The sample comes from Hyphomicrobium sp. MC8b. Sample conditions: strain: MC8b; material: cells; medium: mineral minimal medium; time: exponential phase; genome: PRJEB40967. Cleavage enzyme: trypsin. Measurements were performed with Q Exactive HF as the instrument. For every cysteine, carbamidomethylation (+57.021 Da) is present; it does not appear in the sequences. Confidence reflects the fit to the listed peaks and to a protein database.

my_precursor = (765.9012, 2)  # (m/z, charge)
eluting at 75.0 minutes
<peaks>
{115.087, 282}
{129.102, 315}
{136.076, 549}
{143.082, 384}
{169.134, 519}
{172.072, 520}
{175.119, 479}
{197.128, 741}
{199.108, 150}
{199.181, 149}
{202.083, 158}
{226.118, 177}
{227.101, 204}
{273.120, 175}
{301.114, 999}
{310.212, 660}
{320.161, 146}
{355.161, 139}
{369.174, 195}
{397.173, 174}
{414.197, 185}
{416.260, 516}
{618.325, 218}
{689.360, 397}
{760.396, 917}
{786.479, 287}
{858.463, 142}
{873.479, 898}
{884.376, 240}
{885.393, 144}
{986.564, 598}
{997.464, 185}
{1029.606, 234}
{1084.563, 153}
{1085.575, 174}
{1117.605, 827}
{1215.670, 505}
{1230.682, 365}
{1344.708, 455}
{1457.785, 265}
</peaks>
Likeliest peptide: NGEIMLLAASDVAAR
Chance of being right: 99%
Modified residues: none
Elemental formula: C64H111N19O22S
Error: +0.4 ppm
Bonds covered: 10 of 14
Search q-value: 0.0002
From protein: DEAD-box ATP-dependent RNA helicase RhpA (HYPDE_35323, N0BE01)
Residues: 296-310
Interpreted peaks: 175.119 -> y1 +R; 416.260 -> y4 +VAA; 618.325 -> y6 +SD; 689.360 -> y7 +A; 760.396 -> y8 +A; 873.479 -> y9 +L; 986.564 -> y10 +L; 1117.605 -> y11 +M; 1230.682 -> y12 +I; 172.072 -> b2 +NG; 301.114 -> b3 +E; 414.197 -> b4 +I; 397.173 -> b4-NH3; 273.120 -> a3; 115.087 -> internal AA-CO; 143.082 -> internal AA